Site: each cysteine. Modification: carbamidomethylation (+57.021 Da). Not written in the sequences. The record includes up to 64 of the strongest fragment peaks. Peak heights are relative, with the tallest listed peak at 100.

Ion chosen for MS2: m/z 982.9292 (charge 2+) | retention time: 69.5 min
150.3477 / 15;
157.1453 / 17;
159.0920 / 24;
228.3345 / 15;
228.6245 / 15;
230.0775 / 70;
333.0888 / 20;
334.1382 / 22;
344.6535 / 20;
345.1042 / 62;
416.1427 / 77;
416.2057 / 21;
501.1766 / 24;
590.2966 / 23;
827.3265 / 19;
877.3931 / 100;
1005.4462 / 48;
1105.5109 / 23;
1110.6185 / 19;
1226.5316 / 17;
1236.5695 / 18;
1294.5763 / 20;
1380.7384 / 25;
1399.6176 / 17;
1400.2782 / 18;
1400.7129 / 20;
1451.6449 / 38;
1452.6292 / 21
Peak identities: 230.0775 b2, 333.0888 CGD internal, 345.1042 b3, 416.1427 b4, 501.1766 PACGD internal, 877.3931 y8, 1005.4462 y10
Peptide: NDDAVGTGMVGAPACGDVMK, probable
PTMs: only the fixed ones; Formula: C78H129N23O30S3; Calculated monoisotopic mass: 1963.8438 Da; Error: +0.0 ppm; Share of listed intensity explained: 48%; Backbone bonds with an ion: 5 of 19; Precursor neutral mass: 1963.844 Da; Residues the ladder does not order: N1-D2, V5-V10, G11-A12, P13-K20

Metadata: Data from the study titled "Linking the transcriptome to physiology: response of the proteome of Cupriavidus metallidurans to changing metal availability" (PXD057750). This sample is of Cupriavidus metallidurans CH34 origin. Sample details: medium: Tris-buffered mineral salt medium with sodium gluconate. Protease for the digest: trypsin. Mass spectrometer: Orbitrap Exploris 480. Fragmentation method: HCD.